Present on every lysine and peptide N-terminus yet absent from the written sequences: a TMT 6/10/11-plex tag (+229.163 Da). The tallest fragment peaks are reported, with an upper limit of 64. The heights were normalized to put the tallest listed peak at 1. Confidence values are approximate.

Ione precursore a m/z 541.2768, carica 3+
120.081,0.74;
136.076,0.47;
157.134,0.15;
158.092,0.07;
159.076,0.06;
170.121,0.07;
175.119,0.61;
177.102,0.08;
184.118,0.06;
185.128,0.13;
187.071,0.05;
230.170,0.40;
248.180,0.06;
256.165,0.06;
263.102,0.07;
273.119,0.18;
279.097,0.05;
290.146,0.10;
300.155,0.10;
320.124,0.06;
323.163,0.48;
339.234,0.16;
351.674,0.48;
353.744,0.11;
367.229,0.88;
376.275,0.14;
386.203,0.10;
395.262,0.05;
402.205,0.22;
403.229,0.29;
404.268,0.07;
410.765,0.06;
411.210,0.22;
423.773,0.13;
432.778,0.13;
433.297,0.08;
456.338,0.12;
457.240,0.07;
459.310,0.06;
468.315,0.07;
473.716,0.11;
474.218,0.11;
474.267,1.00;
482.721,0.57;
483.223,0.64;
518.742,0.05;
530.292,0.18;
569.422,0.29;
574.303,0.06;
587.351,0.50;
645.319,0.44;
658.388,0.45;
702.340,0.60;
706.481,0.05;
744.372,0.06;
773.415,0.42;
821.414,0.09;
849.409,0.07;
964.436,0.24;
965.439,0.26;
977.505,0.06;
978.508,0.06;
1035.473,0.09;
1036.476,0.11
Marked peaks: Imm-F (120.081), Imm-Y (136.076), int AL-CO (157.134), y(1)-NH3 (158.092), int DA-CO (159.076), y(1) (175.119), b(1)++ (184.118), int AL (185.128), int DA (187.071), tag ion (230.170), int ALA (256.165), int FD (263.102), y(2)-NH3 (273.119), int YD (279.097), y(2) (290.146), int DAL (300.155), int DGF (320.124), b(3)++ (323.163), a(1) (339.234), b(4)++ (351.674), b(1) (367.229), y(3)-NH3 (386.203), y(3) (403.229), y(4)-NH3 (457.240), b(6)-H2O++ (473.716), b(6)-H2O++ 13C (474.218), y(4) (474.267), b(6)++ (482.721), b(6)++ 13C (483.223), b(2) (530.292), y(5) (587.351), b(3) (645.319), y(6) (658.388), b(4) (702.340), y(7) (773.415), a(5) (821.414), b(5) (849.409), b(6) (964.436), b(6) 13C (965.439), y(9) (977.505), y(9) 13C (978.508), b(7) (1035.473), b(7) 13C (1036.476)
Call: HYDGFDALALDR
Conf.: very high, 99%
PTMs: only the fixed ones
Error: -0.8 ppm
Backbone bonds with an ion: 11 of 11
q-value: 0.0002
From protein: Trans-1,2-dihydrobenzene-1,2-diol dehydrogenase (BVRA, M9PE54)
Protein's organism: Drosophila melanogaster
Measured neutral mass: 1620.809 Da
Stretches of unproven order: none

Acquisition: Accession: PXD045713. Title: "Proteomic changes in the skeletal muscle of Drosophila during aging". Derived from Drosophila melanogaster. Conditions of this sample: run type: fraction series; strain: w1118; material: thorax (skeletal muscle), male; mixed conditions: age 1 week and 8 weeks; fraction: 12. The enzyme used for digestion was trypsin. Fragmentation was carried out by HCD, with Orbitrap Fusion as the instrument.